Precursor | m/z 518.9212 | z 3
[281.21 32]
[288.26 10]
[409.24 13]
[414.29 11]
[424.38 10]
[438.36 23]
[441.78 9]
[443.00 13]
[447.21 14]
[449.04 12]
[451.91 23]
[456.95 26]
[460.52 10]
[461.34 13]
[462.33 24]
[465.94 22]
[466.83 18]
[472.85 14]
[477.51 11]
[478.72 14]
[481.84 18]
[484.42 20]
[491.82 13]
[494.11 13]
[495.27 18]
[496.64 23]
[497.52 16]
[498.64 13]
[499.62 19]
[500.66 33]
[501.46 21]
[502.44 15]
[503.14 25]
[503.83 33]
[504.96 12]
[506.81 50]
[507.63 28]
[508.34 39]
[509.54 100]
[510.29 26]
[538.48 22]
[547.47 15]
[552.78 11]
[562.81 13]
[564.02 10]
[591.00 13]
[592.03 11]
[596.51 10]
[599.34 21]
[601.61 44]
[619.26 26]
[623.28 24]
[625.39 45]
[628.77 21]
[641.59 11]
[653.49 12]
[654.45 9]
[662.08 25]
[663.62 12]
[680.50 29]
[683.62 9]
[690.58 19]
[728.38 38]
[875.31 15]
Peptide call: LADIADEFGDGYIR
Confidence: 0.99
PTMs: none; Monoisotopic mass: 1553.7362 Da; Matched intensity: 20%; Bond coverage: 7 of 13; Residues the ladder does not order: L1-D6, I13-R14
Identified fragments: 288.26 y2 +IR, 508.34 y4 +GY, 623.28 y5 +D, 680.50 y6 +G, 414.29 y7^2+ +F, 478.72 y8^2+ +E, 599.34 b6, 728.38 b7 +E, 438.36 b8^2+ +F, 552.78 b11^2+ +GDG, 625.39 b12-H2O^2+

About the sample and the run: Species in the dataset: Bathymodiolus thermophilus and Bathymodiolus azoricus. Sample details: material: gill tissue. The proteins had been digested by trypsin. Fragment masses are of low resolution, good to about 0.5 m/z.